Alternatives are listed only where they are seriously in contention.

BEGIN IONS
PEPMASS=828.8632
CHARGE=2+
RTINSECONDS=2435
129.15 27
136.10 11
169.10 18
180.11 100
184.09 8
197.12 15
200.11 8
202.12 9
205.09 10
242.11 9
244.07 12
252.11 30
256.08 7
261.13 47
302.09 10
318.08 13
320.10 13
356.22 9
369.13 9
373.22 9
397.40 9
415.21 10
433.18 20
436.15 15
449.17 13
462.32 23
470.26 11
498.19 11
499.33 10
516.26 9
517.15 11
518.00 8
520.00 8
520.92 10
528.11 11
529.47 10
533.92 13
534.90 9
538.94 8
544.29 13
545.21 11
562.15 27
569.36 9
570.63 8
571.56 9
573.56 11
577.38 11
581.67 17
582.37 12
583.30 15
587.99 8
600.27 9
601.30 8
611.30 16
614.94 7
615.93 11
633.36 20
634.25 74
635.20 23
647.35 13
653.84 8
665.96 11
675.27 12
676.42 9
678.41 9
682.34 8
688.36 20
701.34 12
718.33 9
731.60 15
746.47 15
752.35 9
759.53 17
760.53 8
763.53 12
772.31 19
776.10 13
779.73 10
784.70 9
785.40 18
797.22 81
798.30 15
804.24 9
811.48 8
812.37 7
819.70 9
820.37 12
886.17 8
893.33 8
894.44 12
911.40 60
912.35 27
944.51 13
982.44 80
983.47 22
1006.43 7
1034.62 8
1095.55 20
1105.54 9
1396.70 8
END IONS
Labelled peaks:
immonium Y: 136.10
b2: 261.13
b3: 318.08
b4-H2O: 415.21
b4: 433.18
y4: 462.32
b5-H2O: 544.29
b5: 562.15
y5: 577.38
y6: 634.25
y6 13C: 635.20
a6: 647.35
b6: 675.27
b7: 746.47
y14^2: 772.31
y7: 797.22
y7 13C: 798.30
y8-H2O: 893.33
y8: 911.40
y8 13C: 912.35
y9: 982.44
y9 13C: 983.47
b9-NH3: 1006.43
y10: 1095.55
y13: 1396.70
Peptide: IM[Oxidation]GDELANYGDRSEA, 0.99
Elemental formula: C67H105N19O28S
Calculated monoisotopic mass: 1655.7097 Da
Error: +1.3 ppm
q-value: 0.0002
Order not shown by the fragments: R12-A15

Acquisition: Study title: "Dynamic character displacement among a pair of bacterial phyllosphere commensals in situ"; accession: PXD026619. Species listed for the study: Rhizobium sp. Leaf68 and Sphingomonas sp. Leaf257. The protease used was trypsin. Spectra were recorded on Orbitrap Fusion using HCD fragmentation. Fragments were measured at unit resolution, so match them within 0.5 m/z.